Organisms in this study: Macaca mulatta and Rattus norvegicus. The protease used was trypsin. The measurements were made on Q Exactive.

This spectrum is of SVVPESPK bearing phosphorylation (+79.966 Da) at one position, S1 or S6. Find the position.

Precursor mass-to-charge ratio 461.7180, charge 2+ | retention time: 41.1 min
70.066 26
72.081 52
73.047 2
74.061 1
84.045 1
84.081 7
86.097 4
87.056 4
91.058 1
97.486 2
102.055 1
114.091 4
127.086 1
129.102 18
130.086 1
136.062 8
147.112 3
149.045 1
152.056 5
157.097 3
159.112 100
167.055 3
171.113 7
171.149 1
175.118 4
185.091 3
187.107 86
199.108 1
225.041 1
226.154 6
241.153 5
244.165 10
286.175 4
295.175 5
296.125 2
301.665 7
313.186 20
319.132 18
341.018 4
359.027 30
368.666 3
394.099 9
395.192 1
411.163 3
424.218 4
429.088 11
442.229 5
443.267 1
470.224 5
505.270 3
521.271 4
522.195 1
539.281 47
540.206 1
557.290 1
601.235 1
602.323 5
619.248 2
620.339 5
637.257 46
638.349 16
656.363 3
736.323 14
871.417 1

Site: S6. Peptide: SVVPES[Phospho]PK. A fit to b2+ at 187.107, y5++ at 319.132 and y5+ at 637.257 is obtained with S6 and not with S1.

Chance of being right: 99%
Labelled peaks: 159.112 -> a2+; 187.107 -> b2+; 72.081 -> V immonium; 539.281 -> y5-H3PO4+; 637.257 -> y5+; 70.066 -> P immonium; 313.186 -> y3-H3PO4+; 319.132 -> y5++; 129.102 -> y1-H2O+; 638.349 -> y6-H3PO4+; 736.323 -> y6+; 244.165 -> y2+; 394.099 -> int. PES[Phospho]; 84.081 -> K-NH3 immonium; 226.154 -> y2-H2O+; 442.229 -> y4-H3PO4+; 286.175 -> b3+; 147.112 -> y1+; 368.666 -> y6++; 411.163 -> y3+; 619.248 -> y5-H2O+; 130.086 -> y1-NH3+; 522.195 -> y4-H2O+; 540.206 -> y4+; 84.045 -> E-H2O immonium; 102.055 -> E immonium